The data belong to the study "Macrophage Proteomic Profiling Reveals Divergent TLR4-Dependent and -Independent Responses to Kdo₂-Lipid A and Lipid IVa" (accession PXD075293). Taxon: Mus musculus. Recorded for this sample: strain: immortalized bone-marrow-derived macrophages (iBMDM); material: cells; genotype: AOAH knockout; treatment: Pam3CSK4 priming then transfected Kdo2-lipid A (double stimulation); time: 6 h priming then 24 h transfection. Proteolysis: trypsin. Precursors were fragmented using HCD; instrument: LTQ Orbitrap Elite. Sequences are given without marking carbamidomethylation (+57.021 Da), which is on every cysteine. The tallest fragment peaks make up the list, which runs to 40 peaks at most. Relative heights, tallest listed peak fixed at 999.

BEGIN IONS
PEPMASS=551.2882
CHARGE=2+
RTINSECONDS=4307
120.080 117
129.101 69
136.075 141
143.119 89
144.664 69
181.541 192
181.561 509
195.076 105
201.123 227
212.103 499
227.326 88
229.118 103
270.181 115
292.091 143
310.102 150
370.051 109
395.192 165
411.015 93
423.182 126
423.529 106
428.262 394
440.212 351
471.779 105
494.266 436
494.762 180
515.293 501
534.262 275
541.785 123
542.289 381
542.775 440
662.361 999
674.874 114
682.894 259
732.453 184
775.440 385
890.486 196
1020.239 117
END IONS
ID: NPDIFSPGVR (99%)
PTMs: none; Formula: C49H76N14O15; Calculated monoisotopic mass: 1100.5615 Da; Explained intensity: 54%; Backbone bonds with an ion: 6 of 9; Protein match: Clustered mitochondria protein homolog (Cluh, Q5SW19); Protein positions: 720-729; Organism: Mus musculus; Specificity: one end was not made by the enzyme
Labelled peaks: 428.262 y4 | 515.293 y5 +S | 662.361 y6 +F | 775.440 y7 +I | 494.266 y9^2+ +PD | 212.103 b2 +NP | 440.212 b4 +DI | 195.076 b2-17 | 310.102 b3-17 | 542.775 p-17^2+ | 201.123 int. DI-28 | 229.118 int. DI | 120.080 imm(F)